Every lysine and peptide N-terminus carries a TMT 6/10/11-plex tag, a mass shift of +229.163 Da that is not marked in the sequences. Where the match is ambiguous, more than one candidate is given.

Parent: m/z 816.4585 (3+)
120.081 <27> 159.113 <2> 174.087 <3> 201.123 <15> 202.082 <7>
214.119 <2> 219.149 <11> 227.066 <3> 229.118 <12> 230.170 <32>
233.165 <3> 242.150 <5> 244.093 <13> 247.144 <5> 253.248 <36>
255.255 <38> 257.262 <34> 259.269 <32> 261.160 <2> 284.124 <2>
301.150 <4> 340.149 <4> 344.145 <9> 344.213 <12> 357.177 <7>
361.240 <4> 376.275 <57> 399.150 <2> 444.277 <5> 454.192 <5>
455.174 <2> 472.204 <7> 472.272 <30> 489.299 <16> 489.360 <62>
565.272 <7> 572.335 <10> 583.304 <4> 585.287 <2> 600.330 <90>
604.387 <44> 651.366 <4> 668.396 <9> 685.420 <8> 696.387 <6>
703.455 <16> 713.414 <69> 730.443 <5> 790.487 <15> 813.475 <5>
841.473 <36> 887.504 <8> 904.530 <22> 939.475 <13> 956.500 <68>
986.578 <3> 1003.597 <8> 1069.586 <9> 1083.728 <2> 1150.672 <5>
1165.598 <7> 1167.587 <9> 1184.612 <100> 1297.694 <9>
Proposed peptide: NQQLQDLDLFVNSVDLK (about even); or NQQLQDLDIFVNSVDIK (about even)
Assignments (top candidate): 1184.612 = b8, 600.330 = b3, 713.414 = b4, 956.500 = b6, 489.360 = y2, 376.275 = y1, 604.387 = y3, 841.473 = b5, 230.170 = tag ion, 472.272 = b2, 120.081 = imm F, 904.530 = y6, 703.455 = y4, 790.487 = y5, 201.123 = int. DL-CO, 244.093 = int. QD, 939.475 = b6-NH3, 344.213 = b1, 229.118 = int. DL, 219.149 = int. FV-CO, 572.335 = a3, 1297.694 = b9, 1069.586 = b7, 344.145 = int. DLD, 1167.587 = b8-NH3, 685.420 = a4, 1003.597 = y7, 887.504 = y6-NH3, 472.204 = int. QDLD, 202.082 = int. NS, 357.177 = int. LQD, 696.387 = b4-NH3, 444.277 = a2, 247.144 = int. FV, 242.150 = int. QL, 1150.672 = y8, 813.475 = a5, 583.304 = b3-NH3, 301.150 = int. VNS, 986.578 = y7-NH3, 233.165 = int. LF-CO, 174.087 = int. NS-CO, 261.160 = int. LF, 214.119 = int. VN

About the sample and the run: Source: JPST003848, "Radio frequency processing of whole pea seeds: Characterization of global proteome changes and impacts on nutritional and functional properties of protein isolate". Derived from Lathyrus oleraceus subsp. oleraceus. The protease used was trypsin. What were the spectra measured on? Q Exactive.